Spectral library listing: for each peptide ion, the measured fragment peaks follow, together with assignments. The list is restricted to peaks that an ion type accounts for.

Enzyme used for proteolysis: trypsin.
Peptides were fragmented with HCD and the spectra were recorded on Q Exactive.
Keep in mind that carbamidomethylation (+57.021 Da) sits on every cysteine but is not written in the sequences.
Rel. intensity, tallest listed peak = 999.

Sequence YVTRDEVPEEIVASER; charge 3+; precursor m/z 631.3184
136.076 (326) (imm. Y)
173.128 (999) (VT-CO internal)
175.119 (199) (y1)
201.123 (237) (VT internal)
227.103 (261) (PE internal)
356.145 (338) (PEE internal)
462.230 (456) (y4)
561.300 (664) (y5)
674.384 (185) (y6)
764.356 (470) (b6)
803.422 (167) (y7)
815.407 (147) (y14++)
863.422 (468) (b7)
932.464 (170) (y8)
1029.525 (219) (y9)
1089.523 (123) (b9)
1218.564 (352) (b10)
Reliability: almost certain

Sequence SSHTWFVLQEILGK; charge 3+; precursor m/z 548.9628
120.081 (313) (imm. F)
129.103 (166) (y1-H2O)
130.086 (63) (y1-NH3)
147.113 (113) (y1)
159.092 (128) (imm. W)
186.125 (112) (y2-H2O)
199.181 (59) (IL-CO internal)
204.135 (573) (y2)
215.140 (75) (EI-CO internal)
225.124 (59) (EI-H2O internal)
227.176 (28) (IL internal)
239.115 (46) (HT internal)
242.151 (199) (LQ internal)
243.134 (86) (EI internal)
258.109 (166) (QE internal)
288.136 (29) (TW internal)
312.131 (105) (b3)
317.219 (555) (y3)
335.201 (163) (y6-H2O++)
353.182 (52) (LQE-H2O internal)
364.660 (61) (b6-H2O++)
371.194 (336) (LQE internal)
373.667 (87) (b6++)
395.169 (98) (b4-H2O)
400.748 (62) (y7++)
413.180 (199) (b4)
423.202 (52) (b7++)
430.304 (322) (y4)
484.279 (192) (LQEI internal)
559.347 (684) (y5)
571.267 (91) (a5)
572.263 (70) (HTWF internal)
581.248 (248) (b5-H2O)
599.259 (349) (b5)
669.397 (199) (y6-H2O)
670.381 (689) (y6-NH3)
687.406 (940) (y6)
718.333 (229) (a6)
728.317 (379) (b6-H2O)
746.328 (993) (b6)
783.468 (46) (y7-NH3)
800.492 (999) (y7)
817.401 (117) (a7)
827.386 (310) (b7-H2O)
845.397 (690) (b7)
899.556 (139) (y8)
940.473 (29) (b8-H2O)
958.480 (102) (b8)
1215.583 (29) (b10)
Reliability: almost certain

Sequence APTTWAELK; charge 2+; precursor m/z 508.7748
129.102 (406) (y1-H2O)
130.086 (240) (y1-NH3)
141.102 (451) (a2)
147.113 (307) (y1)
159.092 (540) (imm. W)
169.097 (290) (b2)
260.197 (361) (y2)
371.231 (56) (y3-H2O)
460.277 (269) (y4)
473.256 (599) (y8++)
646.360 (473) (y5)
747.409 (615) (y6)
848.454 (999) (y7)
945.512 (78) (y8)
Reliability: almost certain

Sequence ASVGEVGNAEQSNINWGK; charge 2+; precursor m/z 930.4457
129.102 (30) (y1-H2O)
147.113 (27) (y1)
159.092 (37) (imm. W)
187.071 (52) (GE internal)
187.106 (37) (y2-NH3)
204.134 (371) (y2)
240.134 (161) (b3-H2O)
258.109 (56) (EQ internal)
258.143 (35) (b3)
286.140 (257) (VGE internal)
315.167 (47) (b4)
373.172 (42) (SVGE internal)
390.212 (278) (y3)
416.214 (47) (a5)
426.196 (177) (b5-H2O)
444.208 (249) (b5)
487.229 (46) (y4-NH3)
504.254 (609) (y4)
515.280 (66) (a6)
525.272 (67) (b6-H2O)
543.280 (66) (b6)
617.340 (183) (y5)
714.354 (50) (b8)
731.382 (147) (y6)
768.348 (64) (b9-NH3)
818.405 (298) (y7)
946.469 (293) (y8)
1058.499 (56) (y9-NH3)
1075.513 (371) (y9)
1146.547 (353) (y10)
1260.599 (175) (y11)
1261.598 (225) (y11 M+1)
1300.607 (174) (y12-NH3)
1317.618 (999) (y12)
1416.686 (342) (y13)
1602.767 (58) (y15)
Reliability: almost certain

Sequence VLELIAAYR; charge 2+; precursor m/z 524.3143
136.076 (97) (imm. Y)
157.134 (91) (IA-CO internal)
175.120 (153) (y1)
185.129 (52) (IA internal)
185.166 (664) (a2)
199.182 (130) (LI-CO internal)
213.161 (405) (b2)
215.139 (110) (LE-CO internal)
227.175 (27) (LI internal)
243.134 (125) (LE internal)
306.144 (14) (AAY internal)
321.157 (20) (y2-NH3)
338.181 (26) (y2)
342.205 (206) (b3)
356.221 (63) (LEL internal)
392.198 (18) (y3-NH3)
409.218 (107) (y3)
455.288 (59) (b4)
480.258 (489) (y4)
593.343 (519) (y5)
706.428 (593) (y6)
817.459 (76) (y7-H2O)
835.471 (999) (y7)
948.559 (109) (y8)
Reliability: almost certain

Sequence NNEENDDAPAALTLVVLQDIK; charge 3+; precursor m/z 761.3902
129.103 (60) (y1-H2O)
130.086 (62) (y1-NH3)
141.103 (40) (AP-CO internal)
147.113 (180) (y1)
169.097 (151) (AP internal)
185.166 (148) (LV-CO internal)
187.145 (66) (LT-CO internal)
197.129 (149) (LT-H2O internal)
212.067 (68) (b2-NH3)
213.160 (76) (LV internal)
215.140 (56) (LT internal)
229.094 (168) (b2)
240.135 (244) (APA internal)
242.150 (64) (LQ internal)
244.093 (42) (NE internal)
260.198 (168) (y2)
314.208 (42) (TLV internal)
341.109 (48) (b3-NH3)
341.219 (42) (VLQ internal)
357.178 (201) (LQD internal)
358.137 (136) (b3)
375.224 (179) (y3)
456.247 (58) (VLQD internal)
470.259 (44) (LQDI internal)
486.260 (73) (y4-NH3)
487.181 (67) (b4)
503.282 (200) (y4)
616.368 (579) (y5)
681.922 (70) (y13-H2O++)
715.437 (699) (y6)
814.505 (999) (y7)
831.274 (55) (b7)
885.287 (360) (b8-NH3)
902.320 (392) (b8)
927.587 (489) (y8)
1028.641 (558) (y9)
1070.407 (186) (b10)
1124.413 (141) (b11-NH3)
1141.443 (249) (b11)
1337.569 (121) (b13-H2O)
1338.554 (55) (b13-NH3)
Reliability: almost certain